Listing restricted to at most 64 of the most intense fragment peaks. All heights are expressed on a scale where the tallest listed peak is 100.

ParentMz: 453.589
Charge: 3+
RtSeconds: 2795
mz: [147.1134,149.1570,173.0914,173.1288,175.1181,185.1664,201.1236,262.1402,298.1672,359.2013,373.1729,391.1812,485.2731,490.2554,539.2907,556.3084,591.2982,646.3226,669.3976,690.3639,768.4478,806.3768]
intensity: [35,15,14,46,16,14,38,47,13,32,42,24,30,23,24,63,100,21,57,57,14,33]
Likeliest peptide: KLNEAIVTVEDK
Assignment confidence: 99%
Calculated monoisotopic mass: 1357.7453 Da
Explained intensity: 79%
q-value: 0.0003
Interpreted peaks:
591.2982  y5
556.3084  b5
669.3976  b6
690.3639  y6
262.1402  y2
173.1288  internal-VT-CO
373.1729  y3-H2O
201.1236  internal-VT
147.1134  y1
485.2731  b4
539.2907  b5-NH3
391.1812  y3
490.2554  y4
768.4478  b7

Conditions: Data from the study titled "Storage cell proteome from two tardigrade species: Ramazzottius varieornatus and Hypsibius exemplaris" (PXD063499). Organisms in this study: Ramazzottius varieornatus and Hypsibius exemplaris. Experimental condition: material: storage cells; treatment: starved 48 h. The digest was prepared with trypsin. Note that the data were acquired on Orbitrap Exploris 480 with HCD fragmentation.